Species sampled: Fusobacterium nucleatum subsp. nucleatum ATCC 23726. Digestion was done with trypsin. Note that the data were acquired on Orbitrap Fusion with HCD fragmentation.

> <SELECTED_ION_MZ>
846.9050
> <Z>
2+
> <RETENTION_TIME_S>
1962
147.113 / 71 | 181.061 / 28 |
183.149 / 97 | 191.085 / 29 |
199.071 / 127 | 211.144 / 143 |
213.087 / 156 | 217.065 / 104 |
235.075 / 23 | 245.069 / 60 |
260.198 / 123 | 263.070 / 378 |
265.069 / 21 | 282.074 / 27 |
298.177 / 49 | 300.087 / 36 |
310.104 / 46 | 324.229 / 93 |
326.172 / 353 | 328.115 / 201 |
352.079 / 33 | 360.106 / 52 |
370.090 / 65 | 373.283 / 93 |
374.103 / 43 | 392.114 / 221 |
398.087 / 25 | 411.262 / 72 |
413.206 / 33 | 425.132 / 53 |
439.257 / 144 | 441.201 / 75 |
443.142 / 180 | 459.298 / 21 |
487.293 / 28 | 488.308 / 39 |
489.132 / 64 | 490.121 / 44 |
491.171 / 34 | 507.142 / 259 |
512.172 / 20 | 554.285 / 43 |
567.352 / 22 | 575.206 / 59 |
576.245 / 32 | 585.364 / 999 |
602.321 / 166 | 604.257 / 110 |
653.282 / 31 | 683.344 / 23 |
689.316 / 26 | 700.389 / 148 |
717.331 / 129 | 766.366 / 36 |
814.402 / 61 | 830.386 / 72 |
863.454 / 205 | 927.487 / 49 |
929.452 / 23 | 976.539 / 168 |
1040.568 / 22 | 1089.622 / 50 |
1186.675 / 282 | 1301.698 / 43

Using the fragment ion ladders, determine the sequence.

For the precursor at m/z 846.9050 in charge state 2+, the neutral mass is 1691.795 Da.

y ladder, read from the C-terminal end, beginning with water plus a proton (19.018):
y1 147.113: +128.095 = K
y2 260.198: +113.085 = L/I
y3 373.283: +113.085 = L/I
y4 488.308: +115.025 = D
y5 585.364: +97.056 = P
y6 700.389: +115.025 = D
y7 863.454: +163.065 = Y
y8 976.539: +113.085 = L/I
y9 1089.622: +113.083 = L/I
y10 1186.675: +97.053 = P
y11 1301.698: +115.023 = D
Remainder from the last y ion to MH+: 391.10 = an unread stretch

Take a proton (1.007) as the start and read the b series from the N-terminus:
b2 263.070: +262.063 = possibly D + M(+15.99), or M + M
b3 392.114: +129.044 = E
b4 507.142: +115.028 = D

These singly charged ions give only part of the sequence: <gap 262.063>EDPLLYDPDLLK. Read L as L or I.

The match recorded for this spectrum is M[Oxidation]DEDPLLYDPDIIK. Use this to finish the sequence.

Gap 262.063 -> M[Oxidation]D (262.062)
Total: 1691.796 Da calculated, 1691.795 Da from the precursor.

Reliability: 0.99
Marked peaks:
147.113 → y1
183.149 → int(PL-CO)
199.071 → b2-CH4SO
211.144 → int(PL)
213.087 → int(DP)
235.075 → a2
260.198 → y2
263.070 → b2
324.229 → int(PLL)
326.172 → int(DPL)
328.115 → b3-CH4SO
360.106 → int(DED)
373.283 → y3
374.103 → b3-H2O
392.114 → b3
439.257 → int(DPLL)
441.201 → int(DPDI)
443.142 → b4-CH4SO
487.293 → int(PLLY)
488.308 → y4
489.132 → b4-H2O
507.142 → b4
567.352 → y5-H2O
585.364 → y5
602.321 → int(PLLYD)
653.282 → b6-CH4SO
700.389 → y6
766.366 → b7-CH4SO
863.454 → y7
976.539 → y8
1089.622 → y9
1186.675 → y10
1301.698 → y11